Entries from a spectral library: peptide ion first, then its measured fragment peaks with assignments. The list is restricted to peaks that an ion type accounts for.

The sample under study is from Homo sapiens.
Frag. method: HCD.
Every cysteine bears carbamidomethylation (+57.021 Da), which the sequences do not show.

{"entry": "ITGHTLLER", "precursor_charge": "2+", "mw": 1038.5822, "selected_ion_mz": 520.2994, "mz": [926.513, 825.461, 807.453, 768.437, 750.437, 631.379, 623.358, 613.367, 530.332, 513.307, 510.265, 492.257, 417.246, 413.235, 409.223, 404.227, 400.218, 391.213, 384.724, 381.229, 375.718, 304.163, 296.136, 287.137, 278.126, 254.151, 243.135, 239.115, 215.140, 197.129, 195.089, 187.145, 175.120, 167.093, 158.093, 110.072], "ab": [24, 57, 7, 16, 3, 100, 3, 11, 58, 2, 5, 3, 16, 2, 6, 2, 2, 2, 3, 11, 10, 9, 20, 7, 14, 2, 2, 9, 14, 4, 37, 27, 50, 12, 7, 38], "annotation": ["y8", "y7", "y7-H2O", "y6", "y6-H2O", "y5", "b6", "y5-H2O", "y4", "y4-NH3", "b5", "b5-H2O", "y3", "y7²⁺", "b4", "y7-H2O²⁺", "y3-NH3", "b4-H2O", "y6²⁺", "a4", "y6-H2O²⁺", "y2", "int TGH", "y2-NH3", "int TGH-H2O", "b3-H2O", "int LE", "int HT", "b2", "b2-H2O", "int GH", "a2", "y1", "int GH-CO", "y1-NH3", "imm. H"]}
Reliability: 99%

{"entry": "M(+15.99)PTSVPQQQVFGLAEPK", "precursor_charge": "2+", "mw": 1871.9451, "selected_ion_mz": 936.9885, "mz": [1527.840, 1440.807, 1341.728, 1116.614, 904.987, 860.502, 761.424, 671.367, 614.355, 581.309, 532.247, 514.237, 504.254, 482.240, 444.247, 433.178, 415.167, 355.202, 354.180, 346.145, 245.097, 244.168, 226.121, 181.099], "ab": [5, 5, 100, 5, 8, 6, 9, 25, 8, 8, 16, 39, 9, 6, 6, 8, 17, 5, 6, 12, 28, 22, 5, 12], "annotation": ["y14", "y13", "y12", "y10", "precursor-CH4SO²⁺", "y8", "y7", "y12²⁺", "y6", "int PQQQV", "b5", "b5-H2O", "a5", "int PQQQ", "y4", "b4", "b4-H2O", "y3-H2O", "int PQQ", "b3", "b2", "y2", "int PQ", "b2-CH4SO"]}
Reliability: 99%

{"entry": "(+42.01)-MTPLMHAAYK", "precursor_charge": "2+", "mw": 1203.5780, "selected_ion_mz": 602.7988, "mz": [1031.540, 930.491, 895.424, 877.415, 833.439, 824.384, 806.372, 720.353, 621.321, 593.794, 589.312, 550.285, 516.273, 507.267, 485.244, 479.244, 467.236, 465.749, 452.253, 443.209, 417.222, 411.182, 381.215, 372.161, 354.148, 342.186, 340.146, 312.193, 310.178, 280.142, 275.107, 269.107, 257.096, 211.145, 209.105, 199.108, 183.150, 174.059, 171.114, 147.114, 146.064, 136.077, 130.087, 129.103, 110.072], "ab": [9, 79, 4, 4, 31, 3, 3, 45, 16, 20, 29, 11, 30, 7, 4, 5, 4, 100, 17, 3, 7, 7, 12, 3, 7, 3, 4, 4, 13, 4, 17, 3, 3, 14, 4, 4, 21, 19, 5, 19, 13, 7, 10, 13, 7], "annotation": ["y9", "y8", "b8", "b8-H2O", "y7", "b7", "b7-H2O", "y6", "int PLMHAA", "precursor-H2O²⁺", "y5", "int PLMHA", "y9²⁺", "y9-H2O²⁺", "b4", "int PLMH", "b4-H2O", "y8²⁺", "y4", "int HAAY", "y7²⁺", "int MHAA", "y3", "b3", "b3-H2O", "int PLM", "int MHA", "int TPL", "y2", "int HAA", "b2", "int MH", "b2-H2O", "int PL", "int HA", "int TP", "int PL-CO", "b1", "int TP-CO", "y1", "a1", "imm. Y", "y1-NH3", "y1-H2O", "imm. H"]}
Reliability: 99%